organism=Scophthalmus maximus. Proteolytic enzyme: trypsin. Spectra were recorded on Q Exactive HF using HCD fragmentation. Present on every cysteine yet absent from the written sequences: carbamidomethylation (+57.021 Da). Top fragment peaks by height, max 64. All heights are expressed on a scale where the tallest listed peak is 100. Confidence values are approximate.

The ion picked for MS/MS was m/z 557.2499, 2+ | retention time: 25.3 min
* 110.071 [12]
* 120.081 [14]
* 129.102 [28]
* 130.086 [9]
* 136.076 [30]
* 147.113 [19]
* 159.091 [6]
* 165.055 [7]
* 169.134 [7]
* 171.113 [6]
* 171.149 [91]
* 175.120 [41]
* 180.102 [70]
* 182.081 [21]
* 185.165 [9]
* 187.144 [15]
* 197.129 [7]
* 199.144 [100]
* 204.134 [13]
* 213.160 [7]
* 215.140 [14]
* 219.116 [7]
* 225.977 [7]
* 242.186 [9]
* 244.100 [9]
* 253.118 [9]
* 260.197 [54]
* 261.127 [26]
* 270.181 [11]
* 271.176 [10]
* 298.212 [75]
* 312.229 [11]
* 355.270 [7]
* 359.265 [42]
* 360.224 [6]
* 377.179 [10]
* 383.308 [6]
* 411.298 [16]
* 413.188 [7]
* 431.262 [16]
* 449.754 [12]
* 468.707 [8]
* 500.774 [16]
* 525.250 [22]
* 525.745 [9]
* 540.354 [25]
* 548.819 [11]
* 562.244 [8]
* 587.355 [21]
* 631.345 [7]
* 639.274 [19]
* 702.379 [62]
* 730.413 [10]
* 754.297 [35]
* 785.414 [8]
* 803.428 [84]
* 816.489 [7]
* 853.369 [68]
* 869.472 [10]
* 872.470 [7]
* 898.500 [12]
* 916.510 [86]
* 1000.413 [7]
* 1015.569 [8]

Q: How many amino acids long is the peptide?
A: 9 residues long.

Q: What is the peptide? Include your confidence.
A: LM[+15.9949]VDFDSDR
Assignment confidence: 99%
Runners-up: none

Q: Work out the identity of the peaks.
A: [(853.369, "y7"), (175.120, "y1"), (754.297, "y6"), (261.127, "b2"), (525.250, "p-CH4SO++"), (639.274, "y5"), (120.081, "imm(F)"), (377.179, "y3"), (197.129, "b2-CH4SO"), (1000.413, "y8")]

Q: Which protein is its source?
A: protein-glutamine gamma-glutamyltransferase (tgm2l, A0A8D3AMK6), residues 670 to 678; it is shared, with other genes numbering 1.